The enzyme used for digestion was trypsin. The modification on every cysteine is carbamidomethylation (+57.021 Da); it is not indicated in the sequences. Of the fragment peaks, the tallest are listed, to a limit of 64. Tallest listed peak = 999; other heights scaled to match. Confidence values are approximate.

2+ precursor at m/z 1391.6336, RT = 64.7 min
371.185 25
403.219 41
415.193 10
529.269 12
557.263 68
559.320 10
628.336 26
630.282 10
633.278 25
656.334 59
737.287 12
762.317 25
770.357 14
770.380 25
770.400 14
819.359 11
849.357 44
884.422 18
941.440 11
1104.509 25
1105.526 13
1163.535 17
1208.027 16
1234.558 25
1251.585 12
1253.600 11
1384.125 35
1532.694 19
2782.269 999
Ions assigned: b4 557.26, b5 656.33, y8 849.36, y4 403.22, y7 762.32, b3 371.19, b9 1104.51, b10-NH3 1234.56, y6 633.28, b6 770.38, b7 884.42, y11 1163.54, b10 1251.59, b8 941.44, int. EWV 415.19
Suggested sequence: IQEWVNNGYFPDGVNSLSEDDGQAK
Confidence: 99%
Mods: none
Share of listed intensity explained: 26%
Bonds covered: 13 of 24
Order not shown by the fragments: I1-E3, P11-V14, N15-L17, G22-K25